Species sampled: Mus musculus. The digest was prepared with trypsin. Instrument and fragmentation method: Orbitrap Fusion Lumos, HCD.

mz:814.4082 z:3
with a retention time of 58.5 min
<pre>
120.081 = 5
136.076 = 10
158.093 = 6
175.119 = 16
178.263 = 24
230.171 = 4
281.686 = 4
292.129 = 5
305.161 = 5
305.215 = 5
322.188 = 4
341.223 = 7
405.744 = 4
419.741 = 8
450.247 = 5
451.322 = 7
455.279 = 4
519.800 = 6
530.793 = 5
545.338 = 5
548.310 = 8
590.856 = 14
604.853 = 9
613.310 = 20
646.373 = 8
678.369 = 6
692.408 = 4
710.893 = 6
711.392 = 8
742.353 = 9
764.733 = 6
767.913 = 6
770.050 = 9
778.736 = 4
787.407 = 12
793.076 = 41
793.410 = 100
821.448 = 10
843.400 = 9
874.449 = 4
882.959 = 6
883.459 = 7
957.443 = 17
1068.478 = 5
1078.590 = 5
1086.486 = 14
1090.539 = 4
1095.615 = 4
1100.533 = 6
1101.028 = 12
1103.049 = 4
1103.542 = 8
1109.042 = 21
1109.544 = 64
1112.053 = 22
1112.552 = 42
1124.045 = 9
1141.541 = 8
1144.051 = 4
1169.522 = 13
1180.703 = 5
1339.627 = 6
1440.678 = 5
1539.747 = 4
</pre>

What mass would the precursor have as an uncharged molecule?
Neutral mass: 2440.203 Da; formula: (m/z − 1.00728) × 3.

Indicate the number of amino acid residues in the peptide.
17 amino acid residues.

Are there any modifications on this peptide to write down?
Yes. Modification entry: a TMTpro tag on the N-terminus and oxidation on M9.

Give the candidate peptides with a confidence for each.
1) (tmtpro)-TRFEVTGLM(ox)ENTEYQFR 99%

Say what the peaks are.
y1 +R = 175.119, y2 +F = 322.188, y3 +Q = 450.247, y4 +Y = 613.310, y5 +E = 742.353, y6 +T = 843.400, y7 +N = 957.443, y8 +E = 1086.486, b2(2+) +(tmtpro)-TR = 281.686, b4(2+) +FE = 419.741, b6(2+) +VT = 519.800, b7 +G = 1095.615, b7(2+) = 548.310, b8(2+) +L = 604.853, b9(2+) +M(ox) = 678.369, y1-NH3 = 158.093, y2-NH3 = 305.161, y8-H2O = 1068.478, y9-CH4SO = 1169.522, y11-CH4SO = 1339.627, y12-CH4SO = 1440.678, y13-CH4SO = 1539.747, b2-NH3 = 545.338, b3-NH3 = 692.408, b4-NH3 = 821.448, b7-NH3 = 1078.590, precursor-CH4SO(3+) = 793.076, imm. F = 120.081, imm. Y = 136.076, intact tag = 305.215, precursor-CH4SO(3+)+i = 793.410

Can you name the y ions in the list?
y1, y2, y3, y4, y5, y6, y7 and y8.

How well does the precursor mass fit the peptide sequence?
Using the theoretical m/z of 814.4079, one obtains an error of +0.4 ppm.